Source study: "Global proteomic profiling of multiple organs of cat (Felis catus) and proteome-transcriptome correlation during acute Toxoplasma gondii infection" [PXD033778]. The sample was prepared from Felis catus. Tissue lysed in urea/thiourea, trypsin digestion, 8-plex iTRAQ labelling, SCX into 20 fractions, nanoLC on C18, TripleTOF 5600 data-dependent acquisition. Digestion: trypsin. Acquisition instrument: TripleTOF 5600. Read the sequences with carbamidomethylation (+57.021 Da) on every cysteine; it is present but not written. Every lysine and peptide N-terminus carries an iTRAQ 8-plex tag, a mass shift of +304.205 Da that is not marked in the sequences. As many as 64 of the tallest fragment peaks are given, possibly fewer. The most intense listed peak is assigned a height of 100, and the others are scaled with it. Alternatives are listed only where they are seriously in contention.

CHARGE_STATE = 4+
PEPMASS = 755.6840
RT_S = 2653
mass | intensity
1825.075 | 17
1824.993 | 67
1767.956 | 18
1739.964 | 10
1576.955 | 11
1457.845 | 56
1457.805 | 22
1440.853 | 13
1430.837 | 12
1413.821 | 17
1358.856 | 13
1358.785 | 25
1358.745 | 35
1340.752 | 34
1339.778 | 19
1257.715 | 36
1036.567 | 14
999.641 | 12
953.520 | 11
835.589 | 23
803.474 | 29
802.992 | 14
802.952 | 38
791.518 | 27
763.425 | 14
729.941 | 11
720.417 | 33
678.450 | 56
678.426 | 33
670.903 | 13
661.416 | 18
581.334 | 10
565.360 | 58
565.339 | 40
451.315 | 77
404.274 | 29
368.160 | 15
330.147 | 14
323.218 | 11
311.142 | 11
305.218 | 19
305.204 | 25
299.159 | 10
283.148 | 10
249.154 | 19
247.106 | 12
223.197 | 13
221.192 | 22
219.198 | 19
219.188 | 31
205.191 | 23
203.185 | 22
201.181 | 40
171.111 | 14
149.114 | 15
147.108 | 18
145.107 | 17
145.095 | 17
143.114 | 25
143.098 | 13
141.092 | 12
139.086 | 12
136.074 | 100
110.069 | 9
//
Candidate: VKYEETVFYGLQYILNK
ID confidence: 99%
Modified residues: only the fixed ones
Share of listed intensity explained: 47%
Backbone bonds with an ion: 12 of 16
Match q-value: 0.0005
Organism: Felis catus
Fragment annotation:
ion	m/z
Y immonium	136.074
internal GL	171.111
internal FYG	368.160
b1	404.274
y1	451.315
y2	565.360
y3-NH3	661.416
y3	678.450
b7-H2O++	720.417
y4	791.518
b8++	802.952
b3	999.641
b5	1257.715
b6-H2O	1340.752
b6	1358.785
b7	1457.845
a9	1739.964
b9	1767.956
b10	1824.993